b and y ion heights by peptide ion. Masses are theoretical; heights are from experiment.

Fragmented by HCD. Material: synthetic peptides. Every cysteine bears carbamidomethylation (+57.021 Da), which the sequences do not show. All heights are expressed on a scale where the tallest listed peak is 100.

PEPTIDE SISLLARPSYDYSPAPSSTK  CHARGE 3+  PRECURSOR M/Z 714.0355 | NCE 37
147.113	12.6 [y1+]
201.123	45.9 [b2+]
248.160	14.6 [y2+]
260.142	0.9 [y5++]
288.155	15.9 [b3+]
335.193	19.3 [y3+]
344.187	7.5 [y7++]
401.239	1.9 [b4+]
422.225	12.0 [y4+]
519.277	100.0 [y5+]
590.314	12.0 [y6+]
687.367	39.6 [y7+]
700.322	1.1 [y13++]
741.462	4.5 [b7+]
774.399	11.2 [y8+]
778.373	1.7 [y14++]
813.892	9.3 [y15++]
870.434	9.4 [y16++]
926.976	3.2 [y17++]
937.463	6.5 [y9+]
970.492	14.5 [y18++]
1052.490	1.5 [y10+]
1203.637	17.1 [b11+]
1302.585	1.1 [y12+]
1399.638	2.9 [y13+]

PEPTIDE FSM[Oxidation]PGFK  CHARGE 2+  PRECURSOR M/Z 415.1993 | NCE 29
147.113	9.1 [y1+]
235.108	12.2 [b2+]
294.181	10.6 [y2+]
298.149	1.2 [y5++]
341.665	2.1 [y6++]
351.203	10.5 [y3+]
382.143	3.6 [b3+]
448.255	100.0 [y4+]
536.217	2.8 [b5+]
595.291	23.5 [y5+]
682.323	65.6 [y6+]

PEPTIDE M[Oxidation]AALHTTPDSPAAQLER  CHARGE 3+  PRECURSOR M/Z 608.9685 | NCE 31
175.119	16.0 [y1+]
219.080	15.1 [b2+]
290.117	7.9 [b3+]
304.162	3.3 [y2+]
321.157	2.5 [b6++]
371.681	2.4 [b7++]
392.719	100.0 [y7++]
417.246	19.4 [y3+]
436.235	15.7 [y8++]
477.721	7.8 [b9++]
521.237	10.7 [b10++]
540.260	14.1 [b5+]
542.275	20.5 [y10++]
545.304	34.6 [y4+]
569.763	10.0 [b11++]
605.282	5.8 [b12++]
616.341	91.1 [y5+]
641.308	9.9 [b6+]
687.378	80.7 [y6+]
742.355	35.0 [b7+]
784.431	94.9 [y7+]
839.431	2.8 [y16++]
871.463	32.3 [y8+]
954.435	17.1 [b9+]
986.490	15.1 [y9+]
1041.467	25.5 [b10+]
1083.543	30.3 [y10+]
1184.591	2.8 [y11+]